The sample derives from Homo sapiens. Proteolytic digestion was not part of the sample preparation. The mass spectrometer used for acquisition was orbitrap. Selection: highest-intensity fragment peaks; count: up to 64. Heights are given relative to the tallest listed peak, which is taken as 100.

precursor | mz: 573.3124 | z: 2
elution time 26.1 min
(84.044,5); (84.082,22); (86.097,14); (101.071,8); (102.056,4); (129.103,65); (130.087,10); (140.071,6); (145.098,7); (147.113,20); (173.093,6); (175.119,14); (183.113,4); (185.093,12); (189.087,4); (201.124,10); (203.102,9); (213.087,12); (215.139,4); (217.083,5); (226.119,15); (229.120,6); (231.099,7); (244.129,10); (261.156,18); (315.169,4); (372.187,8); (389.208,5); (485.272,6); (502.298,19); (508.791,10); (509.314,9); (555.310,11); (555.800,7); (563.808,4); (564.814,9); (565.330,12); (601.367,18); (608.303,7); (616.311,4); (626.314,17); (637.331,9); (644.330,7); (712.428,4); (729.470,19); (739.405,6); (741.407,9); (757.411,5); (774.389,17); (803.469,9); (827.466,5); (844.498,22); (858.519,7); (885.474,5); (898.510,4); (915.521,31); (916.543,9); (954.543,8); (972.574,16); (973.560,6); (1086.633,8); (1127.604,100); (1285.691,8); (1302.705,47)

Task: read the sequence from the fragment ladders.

Precursor record: m/z 573.3124 | charge 2+ | neutral mass 1144.610 Da.

y ions in order from the C-terminus, measured from water plus a proton (19.018):
y1 147.113: +128.095 = K
y2 261.156: +114.043 = N
y3 389.208: +128.052 = Q
y4 502.298: +113.090 = L/I
y5 601.367: +99.069 = V
y6 729.470: +128.103 = K
y7 844.498: +115.028 = D
y8 915.521: +71.023 = A
Taking the last y ion from MH+ leaves 230.10 = a gap consistent with E + T, or M + V

Take a proton (1.007) as the start and read the b series from the N-terminus:
b2 231.099: +230.092 = a gap consistent with E + T, or M + V
b 644.330: +413.231 = a gap, left open
b 757.411: +113.081 = L/I
b 885.474: +128.063 = Q
The last b ion falls 242.13 short of MH+ minus water, which corresponds to a gap consistent with E + L/I, or K + N

Partial sequence: {230.092}ADKVLQNK. L = Leu or Ile.

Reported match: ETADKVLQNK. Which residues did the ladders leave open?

230.092 = ET (calculated 230.090)
Whole peptide: calculated 1144.609 Da, measured 1144.610.

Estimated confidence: secure
Peak assignments: 147.113 y1; 261.156 y2; 389.208 y3; 502.298 y4; 601.367 y5; 729.470 y6; 844.498 y7; 915.521 y8; 508.791 y9^2; 231.099 b2; 644.330 b6; 757.411 b7; 885.474 b8; 129.103 y1-H2O; 130.087 y1-NH3; 244.129 y2-NH3; 372.187 y3-NH3; 485.272 y4-NH3; 712.428 y6-NH3; 827.466 y7-NH3; 898.510 y8-NH3; 213.087 b2-H2O; 626.314 b6-H2O; 739.405 b7-H2O; 102.056 a1; 203.102 a2; 315.169 int ADK; 84.044 Imm-E-H2O; 84.082 Imm-K-NH3; 86.097 Imm-L/I; 101.071 Imm-Q